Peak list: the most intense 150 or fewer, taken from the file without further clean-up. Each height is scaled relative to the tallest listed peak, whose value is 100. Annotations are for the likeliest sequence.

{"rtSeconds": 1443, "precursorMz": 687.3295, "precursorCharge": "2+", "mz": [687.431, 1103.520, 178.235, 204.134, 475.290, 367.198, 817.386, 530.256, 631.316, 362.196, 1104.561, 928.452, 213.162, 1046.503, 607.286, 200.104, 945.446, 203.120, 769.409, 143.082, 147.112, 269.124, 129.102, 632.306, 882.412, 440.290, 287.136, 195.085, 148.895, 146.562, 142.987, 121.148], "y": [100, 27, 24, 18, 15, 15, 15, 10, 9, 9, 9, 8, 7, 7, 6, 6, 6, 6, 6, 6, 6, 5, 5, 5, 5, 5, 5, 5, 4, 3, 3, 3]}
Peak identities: {"129.102": "y1-H2O", "143.082": "b2", "147.112": "y1", "200.104": "internal AQ", "204.134": "y2", "269.124": "internal QGT-H2O", "287.136": "internal QGT", "367.198": "y3", "530.256": "y4", "607.286": "y10-H2O²⁺", "631.316": "y5", "817.386": "y6", "945.446": "y7", "1046.503": "y8", "1103.520": "y9"}
Peptide call: AAQGTQWTYYGK
Est. probability: 99%
Modified residues: none | Calculated mass: 1372.6412 Da | Share of listed intensity explained: 40% | Bonds covered: 10 of 11 | Protein match: carbonic anhydrase (A0A075WWF4) | Cleavage: one end was not made by the enzyme | Order not shown by the fragments: none

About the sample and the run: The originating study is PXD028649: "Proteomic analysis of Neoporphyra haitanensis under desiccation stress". Species sampled: Pyropia haitanensis. Sample conditions: material: thalli; treatment: desiccation to 5% relative water content. Digest: trypsin. Acquisition details: instrument Orbitrap Fusion Lumos, fragmentation HCD.